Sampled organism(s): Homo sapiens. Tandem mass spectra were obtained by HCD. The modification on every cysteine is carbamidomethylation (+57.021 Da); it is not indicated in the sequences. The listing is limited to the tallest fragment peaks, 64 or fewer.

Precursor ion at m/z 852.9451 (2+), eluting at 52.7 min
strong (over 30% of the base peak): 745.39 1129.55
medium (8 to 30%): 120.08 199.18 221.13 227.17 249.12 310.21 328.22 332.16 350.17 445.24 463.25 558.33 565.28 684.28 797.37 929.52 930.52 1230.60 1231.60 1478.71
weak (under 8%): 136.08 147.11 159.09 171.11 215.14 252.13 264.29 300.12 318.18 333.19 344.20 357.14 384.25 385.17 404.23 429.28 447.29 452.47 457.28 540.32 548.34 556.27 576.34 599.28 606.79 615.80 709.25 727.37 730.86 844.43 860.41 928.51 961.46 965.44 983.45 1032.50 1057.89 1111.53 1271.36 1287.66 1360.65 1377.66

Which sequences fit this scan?
LITFTPATDPSDLWK 99%

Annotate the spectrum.
120.08 -> immonium F, 147.11 -> y1, 159.09 -> immonium W, 199.18 -> a2, 215.14 -> IT internal, 221.13 -> TF-CO internal, 227.17 -> b2, 249.12 -> TF internal, 300.12 -> DPS internal, 310.21 -> b3-H2O, 328.22 -> b3, 332.16 -> TFT-H2O internal, 333.19 -> y2, 350.17 -> TFT internal, 385.17 -> PATD internal, 457.28 -> b4-H2O, 463.25 -> ITFT internal, 548.34 -> a5, 556.27 -> y10-H2O^2+, 558.33 -> b5-H2O, 565.28 -> y10^2+, 576.34 -> b5, 599.28 -> PSDLW internal, 615.80 -> y11^2+, 727.37 -> y6-H2O, 730.86 -> y13-H2O^2+, 745.39 -> y6, 844.43 -> precursor-NH3^2+, 860.41 -> y7, 961.46 -> y8, 1032.50 -> y9, 1111.53 -> y10-H2O, 1129.55 -> y10, 1230.60 -> y11, 1231.60 -> y11 13C, 1377.66 -> y12, 1478.71 -> y13

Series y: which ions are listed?
y1, y2, y6, y7, y8, y9, y10, y11, y12 and y13.

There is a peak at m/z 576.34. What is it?
m/z 576.34 is assigned as b5, that is, the first 5 residues (LITFT), charge 1+.

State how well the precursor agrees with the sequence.
The computed m/z is 852.9458; the error is therefore -0.8 ppm.